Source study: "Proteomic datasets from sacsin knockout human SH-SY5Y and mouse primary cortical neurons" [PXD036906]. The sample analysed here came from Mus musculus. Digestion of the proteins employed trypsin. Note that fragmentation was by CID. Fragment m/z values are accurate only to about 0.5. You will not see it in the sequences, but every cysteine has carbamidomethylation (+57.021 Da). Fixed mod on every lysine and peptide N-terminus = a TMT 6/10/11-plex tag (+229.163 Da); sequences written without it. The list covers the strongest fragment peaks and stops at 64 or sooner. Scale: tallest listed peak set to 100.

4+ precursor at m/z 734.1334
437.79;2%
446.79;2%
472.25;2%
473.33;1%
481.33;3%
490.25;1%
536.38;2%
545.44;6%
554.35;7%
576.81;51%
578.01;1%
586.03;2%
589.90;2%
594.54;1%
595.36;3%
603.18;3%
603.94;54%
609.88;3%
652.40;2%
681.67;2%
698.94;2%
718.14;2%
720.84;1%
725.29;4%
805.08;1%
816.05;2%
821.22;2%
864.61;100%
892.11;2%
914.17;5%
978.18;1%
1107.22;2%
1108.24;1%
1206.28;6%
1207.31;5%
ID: GDSDNSSSQVPPMLQDTDKPK (90%)
Monoisotopic mass: 2932.5057 Da; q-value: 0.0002; Source protein: Protein LYRIC (Mtdh, Q80WJ7); Position in protein: 524-544; Protein's organism: Mus musculus; Precursor neutral mass: 2932.504 Da
Matched peaks:
- 576.81: y11 3+
- 603.94: b10 2+ or b4
- 718.14: b5
- 864.61: y11 2+
- 1206.28: b10
- 1207.31: b10 isotope